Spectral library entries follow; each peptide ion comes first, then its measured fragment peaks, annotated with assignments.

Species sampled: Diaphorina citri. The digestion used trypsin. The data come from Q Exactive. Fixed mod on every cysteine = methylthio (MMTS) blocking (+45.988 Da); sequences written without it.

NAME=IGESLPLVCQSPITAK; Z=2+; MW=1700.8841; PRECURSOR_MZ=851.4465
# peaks
120.081 = 16 / 129.102 = 16 [y1-H2O] / 136.075 = 10 / 147.113 = 12 [y1] / 169.097 = 5 / 171.112 = 18 [b2] / 173.129 = 6 / 175.119 = 6 / 183.149 = 17 / 185.165 = 9 /
187.071 = 9 / 199.180 = 6 / 201.123 = 13 [y2-NH3] / 211.144 = 22 / 213.160 = 10 / 217.082 = 8 / 218.150 = 7 [y2] / 227.175 = 6 / 239.175 = 5 / 256.092 = 17 [internal GES-H2O] /
274.102 = 17 [internal GES] / 274.187 = 6 / 296.196 = 9 / 300.155 = 11 [b3] / 310.211 = 12 [internal PLV] / 319.197 = 9 [y3] / 324.155 = 6 / 341.182 = 10 / 353.218 = 12 / 359.192 = 9 [a4] /
368.219 = 12 / 369.176 = 35 [b4-H2O] / 387.188 = 27 [b4] / 414.175 = 6 / 422.451 = 6 / 422.510 = 5 / 437.243 = 6 / 448.217 = 5 / 454.267 = 14 / 455.254 = 7 /
472.277 = 21 [a5] / 482.259 = 5 [b5-H2O] / 500.273 = 6 [b5] / 529.333 = 28 [y5] / 561.298 = 8 / 571.162 = 10 / 601.820 = 10 [y11^2+] / 602.320 = 16 / 616.363 = 15 [y6] / 660.366 = 7 /
674.300 = 9 [internal PLVCQS] / 823.429 = 8 / 843.875 = 10 / 893.418 = 27 [y8] / 914.495 = 16 / 992.487 = 12 [y9] / 993.496 = 15 / 1105.568 = 9 [y10] / 1118.582 = 10 / 1119.579 = 10 /
1202.623 = 73 [y11] / 1203.628 = 100 [y11 iso1] / 1286.651 = 6 / 1315.696 = 6 [y12]
Conf.: very strong, 99%

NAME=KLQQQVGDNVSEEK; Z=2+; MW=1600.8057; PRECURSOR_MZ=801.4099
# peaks
126.047 = 8 / 126.055 = 73 / 127.038 = 5 / 129.102 = 68 [y1-H2O] / 130.086 = 13 [y1-NH3] / 138.055 = 32 / 144.065 = 30 / 147.113 = 28 [y1] / 163.060 = 5 / 168.065 = 11 /
186.076 = 65 / 186.089 = 7 / 195.113 = 12 / 197.165 = 10 / 204.087 = 100 / 212.140 = 15 / 239.968 = 6 / 240.098 = 15 / 240.134 = 12 / 241.156 = 11 /
242.150 = 8 [internal LQ] / 242.188 = 7 [b2] / 250.319 = 7 / 257.124 = 15 [internal QQ] / 258.144 = 32 [y2-H2O] / 276.155 = 41 [y2] / 352.234 = 17 [b3-H2O] / 353.216 = 9 [b3-NH3] / 368.157 = 14 / 370.245 = 12 [b3] /
387.186 = 12 [y3-H2O] / 405.201 = 8 [y3] / 455.260 = 8 / 467.225 = 10 / 492.231 = 51 [y4] / 523.295 = 11 / 555.800 = 10 [b10^2+] / 591.304 = 12 [y5] / 671.819 = 20 [y12-H2O^2+] / 705.342 = 32 [y6] /
725.432 = 9 [b6] / 727.434 = 44 / 783.892 = 10 / 792.400 = 22 [parent-H2O^2+] / 792.901 = 31 [parent-NH3^2+] / 842.498 = 69 / 860.939 = 9 / 877.389 = 64 [y8] / 897.473 = 19 [b8] / 976.459 = 46 [y9] /
1011.536 = 11 [b9] / 1045.575 = 29 / 1087.492 = 21 [y10-NH3] / 1104.524 = 23 [y10] / 1110.577 = 18 [b10] / 1215.557 = 23 [y11-NH3] / 1221.651 = 16 / 1222.657 = 17 / 1232.568 = 25 [y11] / 1326.660 = 13 [b12] /
1327.678 = 14 / 1360.659 = 13 [y12] / 1361.645 = 12 / 1473.712 = 16 [y13]
Conf.: very strong, 99%

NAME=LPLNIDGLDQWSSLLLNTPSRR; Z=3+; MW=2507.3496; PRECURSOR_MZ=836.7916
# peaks
175.119 = 21 [y1] / 183.114 = 5 [internal SL-H2O] / 183.133 = 6 / 183.149 = 76 [a2] / 185.165 = 6 / 200.139 = 14 [internal LN-CO] / 201.123 = 5 [internal SL] / 211.144 = 66 [b2] / 213.123 = 6 / 213.159 = 6 /
215.137 = 4 / 228.134 = 14 [internal LN] / 244.092 = 6 [internal DQ] / 272.172 = 6 / 297.191 = 4 / 306.217 = 6 [b3-H2O] / 324.230 = 13 [b3] / 325.187 = 59 [internal PLN] / 326.170 = 5 / 410.276 = 12 [a4] /
421.244 = 9 [b4-NH3] / 427.230 = 7 / 438.270 = 32 [b4] / 498.278 = 10 [y4-NH3] / 506.332 = 4 / 523.361 = 14 [a5] / 551.357 = 12 [b5] / 553.298 = 13 [internal PLNID] / 599.328 = 5 [y5-NH3] / 616.352 = 6 [y5] /
666.383 = 7 [b6] / 679.341 = 6 / 713.369 = 8 [y6-NH3] / 715.399 = 9 [y12^2+] / 731.386 = 5 / 770.419 = 7 [y13-H2O^2+] / 770.932 = 7 / 771.419 = 8 / 779.429 = 51 [y13^2+] / 793.421 = 6 /
794.086 = 8 / 799.094 = 37 [y21^3+] / 812.422 = 6 / 826.447 = 6 [y7-NH3] / 827.460 = 4 / 831.450 = 16 / 853.453 = 30 / 893.477 = 9 [y15^2+] / 899.978 = 5 / 921.995 = 100 [y16^2+] /
939.526 = 7 / 971.497 = 5 / 973.518 = 8 / 979.509 = 100 [y17^2+] / 1036.054 = 45 [y18^2+] / 1079.596 = 5 / 1084.551 = 8 [y19-NH3^2+] / 1093.071 = 83 [y19^2+] / 1098.562 = 7 / 1141.110 = 6 [y20-NH3^2+] /
1149.615 = 63 [y20^2+] / 1155.099 = 9 / 1198.138 = 13 [y21^2+] / 1226.682 = 5 [y11-NH3]
Conf.: very strong, 99%

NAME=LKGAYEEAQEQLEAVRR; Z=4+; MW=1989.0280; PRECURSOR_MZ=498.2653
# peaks
164.267 = 6 / 173.129 = 8 / 175.119 = 16 [y1] / 183.076 = 7 / 187.090 = 19 / 194.057 = 6 / 195.110 = 7 / 200.104 = 11 [internal AQ] / 212.102 = 12 / 235.093 = 100 /
241.081 = 19 / 251.168 = 9 [y4^2+] / 258.108 = 10 [internal QE] / 263.088 = 38 / 293.113 = 10 [internal YE] / 315.690 = 17 [y5^2+] / 341.145 = 28 / 372.232 = 12 [y6^2+] / 372.729 = 10 / 436.259 = 28 [y7^2+] /
472.183 = 9 / 491.775 = 11 [y8-H2O^2+] / 500.784 = 60 [y8^2+] / 502.338 = 9 / 533.311 = 11 [b5] / 547.784 = 9 / 556.296 = 47 [y9-NH3^2+] / 564.809 = 65 [y9^2+] / 582.808 = 17 / 600.328 = 47 [y10^2+] /
613.349 = 13 [y5-NH3] / 618.290 = 67 / 647.334 = 11 / 656.338 = 12 [y11-NH3^2+] / 662.358 = 11 [b6] / 664.848 = 23 [y11^2+] / 702.842 = 13 / 729.377 = 12 [y12^2+] / 731.377 = 25 / 732.377 = 27 /
791.392 = 12 [b7] / 1308.143 = 11
Conf.: very strong, 99%

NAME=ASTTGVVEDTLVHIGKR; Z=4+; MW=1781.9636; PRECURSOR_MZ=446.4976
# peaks
125.818 = 5 / 129.102 = 30 [internal GV-CO] / 130.086 = 11 / 131.081 = 11 [a2] / 136.075 = 12 / 147.112 = 6 / 153.066 = 8 / 155.081 = 6 / 157.096 = 9 [internal GV] / 159.076 = 21 [b2] /
172.483 = 6 / 175.118 = 50 [y1] / 185.092 = 15 / 187.144 = 16 [internal TL-CO] / 189.087 = 10 [internal ST] / 199.071 = 12 [internal DT-H2O] / 201.123 = 18 [internal VE-CO] / 207.663 = 7 / 215.138 = 11 [internal TL] / 217.081 = 11 [internal DT] /
223.154 = 14 [internal HI-CO] / 224.103 = 14 / 227.064 = 11 [internal ED-H2O] / 229.118 = 13 [internal VE] / 237.133 = 11 [internal VH] / 242.113 = 16 [b3-H2O] / 245.075 = 9 [internal ED] / 251.150 = 11 [internal HI] / 258.145 = 10 [internal TGV] / 296.199 = 8 /
305.692 = 40 [y5^2+] / 311.132 = 9 / 312.153 = 9 / 346.123 = 25 [internal EDT] / 355.227 = 27 [y6^2+] / 359.777 = 12 / 360.031 = 12 / 360.234 = 48 [y3] / 361.022 = 14 / 382.171 = 20 /
392.189 = 9 / 400.179 = 15 [b5-H2O] / 410.202 = 24 / 411.187 = 10 / 411.770 = 21 [y7^2+] / 441.201 = 12 / 462.292 = 49 [y8^2+] / 473.315 = 55 [y4] / 481.242 = 37 / 489.260 = 12 /
519.807 = 35 [y9^2+] / 575.323 = 32 [y10-H2O^2+] / 584.328 = 32 [y10^2+] / 584.829 = 38 [y10^2+ iso1] / 610.378 = 100 [y5] / 633.862 = 25 [y11^2+] / 677.328 = 11 / 699.735 = 13 / 709.445 = 67 [y6] / 822.527 = 23 [y7] /
823.541 = 13 / 923.555 = 11 / 1233.055 = 11
Conf.: very strong, 99%

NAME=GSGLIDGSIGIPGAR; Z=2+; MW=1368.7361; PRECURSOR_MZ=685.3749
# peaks
112.154 = 12 / 129.102 = 33 / 143.118 = 20 / 166.583 = 13 / 174.810 = 12 / 264.856 = 13 / 287.169 = 59 [a4] / 297.155 = 15 [b4-H2O] / 315.166 = 30 [b4] / 383.199 = 17 [y4-NH3] /
385.247 = 14 / 400.226 = 100 [y4] / 570.334 = 48 [y6] / 585.423 = 14 / 683.419 = 23 [y7] / 770.457 = 20 [y8] / 827.475 = 80 [y9] / 942.497 = 95 [y10] / 1055.585 = 52 [y11] / 1118.549 = 18 /
1320.684 = 18
Conf.: very strong, 99%